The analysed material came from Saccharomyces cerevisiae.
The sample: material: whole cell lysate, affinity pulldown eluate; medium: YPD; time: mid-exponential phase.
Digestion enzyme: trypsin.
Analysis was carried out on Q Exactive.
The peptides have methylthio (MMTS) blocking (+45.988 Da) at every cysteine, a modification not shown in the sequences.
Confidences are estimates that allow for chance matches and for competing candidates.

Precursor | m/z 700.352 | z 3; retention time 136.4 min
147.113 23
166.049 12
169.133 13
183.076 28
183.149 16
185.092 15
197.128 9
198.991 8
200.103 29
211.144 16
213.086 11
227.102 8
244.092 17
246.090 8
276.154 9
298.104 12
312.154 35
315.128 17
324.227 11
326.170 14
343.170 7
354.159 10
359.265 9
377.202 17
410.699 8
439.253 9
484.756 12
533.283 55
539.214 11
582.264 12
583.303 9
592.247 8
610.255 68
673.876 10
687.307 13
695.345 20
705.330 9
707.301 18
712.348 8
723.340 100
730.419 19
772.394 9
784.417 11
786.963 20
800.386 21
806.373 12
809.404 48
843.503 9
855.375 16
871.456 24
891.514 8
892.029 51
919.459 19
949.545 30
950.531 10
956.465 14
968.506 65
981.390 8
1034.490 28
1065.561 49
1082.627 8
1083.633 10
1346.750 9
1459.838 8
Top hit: GAADSHAIPVDPPSYFDVLK
Confidence: high
Formula: C96H143N23O30
Calculated mass: 2098.0371 Da
Matched intensity: 58%
Protein match: Arrestin-related trafficking adapter 6 (ALY1, P36117)
Location: 672-691
Observed mass: 2098.034 Da
Order taken from the database: G1-A3, S5-H6, Y15-D17, V18-L19
Interpreted peaks: 147.113: y(1), 359.265: y(3), 784.417: y(6), 871.456: y(7), 968.506: y(8), 484.756: y(8)(2+), 1065.561: y(9), 533.283: y(9)(2+), 200.103: b(3), 315.128: b(4), 539.214: b(6), 610.255: b(7), 723.340: b(8), 410.699: b(9)(2+), 919.459: b(10), 1034.490: b(11), 772.394: y(14)-17(2+), 592.247: b(7)-18, 705.330: b(8)-18, 582.264: a(7), 695.345: a(8), 169.133: PV-28 internal, 183.149: IP-28 internal, 185.092: PS internal, 197.128: PV internal, 211.144: IP internal, 213.086: DP internal, 312.154: PVD internal, 707.301: PPSYFD internal
Probable second peptide in the scan: NMELSYNEYFPETTSFK/3 at m/z 700.65, with 246.090: b(2), 583.303: y(5), 712.348: y(6), 809.404: y(7), 956.465: y(8), 981.390: b(8)